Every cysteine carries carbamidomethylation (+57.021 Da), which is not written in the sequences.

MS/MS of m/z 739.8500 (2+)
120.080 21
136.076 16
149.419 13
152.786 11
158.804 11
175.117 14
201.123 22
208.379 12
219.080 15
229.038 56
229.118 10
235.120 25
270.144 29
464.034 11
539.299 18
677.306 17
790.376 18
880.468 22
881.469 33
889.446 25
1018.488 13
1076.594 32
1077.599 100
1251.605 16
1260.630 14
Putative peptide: SMLEEVISNWDR (almost certain)
Molecular formula: C63H99N17O22S
Mass error: -1.1 ppm
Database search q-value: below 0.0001
Measured neutral mass: 1477.685 Da
Order taken from the database: S1-M2, L3-E4, E5-V6, N9-D11
Identified fragments: 175.117 [y1], 677.306 [y5], 790.376 [y6], 1018.488 [y8], 1260.630 [y10], 219.080 [b2], 889.446 [b8]

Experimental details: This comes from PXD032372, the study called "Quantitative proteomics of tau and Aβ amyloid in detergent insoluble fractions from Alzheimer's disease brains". In terms of species, the sample is from Homo sapiens. Sample details: material: frontal cortex; clinical group: Alzheimer's disease. The protein sample was treated with trypsin for digestion. Note that the data were acquired on Orbitrap Eclipse with HCD fragmentation.